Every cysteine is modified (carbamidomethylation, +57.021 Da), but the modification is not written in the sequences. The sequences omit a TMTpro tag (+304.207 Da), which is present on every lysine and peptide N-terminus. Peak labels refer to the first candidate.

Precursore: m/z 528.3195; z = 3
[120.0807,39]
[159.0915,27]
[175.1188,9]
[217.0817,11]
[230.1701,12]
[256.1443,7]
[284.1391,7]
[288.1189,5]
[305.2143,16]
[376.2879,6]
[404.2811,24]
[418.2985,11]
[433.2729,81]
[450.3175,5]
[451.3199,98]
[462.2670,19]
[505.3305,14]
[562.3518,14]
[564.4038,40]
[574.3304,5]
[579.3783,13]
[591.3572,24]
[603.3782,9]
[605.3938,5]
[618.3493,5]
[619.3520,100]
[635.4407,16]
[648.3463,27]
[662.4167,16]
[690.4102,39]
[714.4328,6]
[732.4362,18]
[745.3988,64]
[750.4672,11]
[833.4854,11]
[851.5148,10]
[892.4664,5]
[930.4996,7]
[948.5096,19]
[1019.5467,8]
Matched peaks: 451.3199 y1 +K | 564.4038 y2 +L | 635.4407 y3 +A | 750.4672 y4 +D | 851.5148 y5 +T | 433.2729 b1 +Q | 619.3520 b2 +W | 732.4362 b3 +L | 833.4854 b4 +T | 948.5096 b5 +D | 1019.5467 b6 +A | 930.4996 b5-H2O | 591.3572 a2 | 217.0817 internal TD | 288.1189 internal TDA | 159.0915 imm(W) | 305.2143 intact tag
Best match: QWLTDALK (firm)
Mods: only the fixed ones
Chemical formula: C61[13C]14H121N13[15N]4O19
Calculated monoisotopic mass: 1581.9376 Da
Precursor mass error: -0.6 ppm
Backbone bonds with an ion: 7 of 7
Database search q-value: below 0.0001
Precursor neutral mass: 1581.937 Da

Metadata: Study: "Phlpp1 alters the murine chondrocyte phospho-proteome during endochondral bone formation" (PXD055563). Sample from Mus musculus. Recorded for this sample: material: chondrocytes; extract: total protein (unenriched); fraction: 05. The digest was prepared with trypsin. Measured on Orbitrap Fusion Lumos.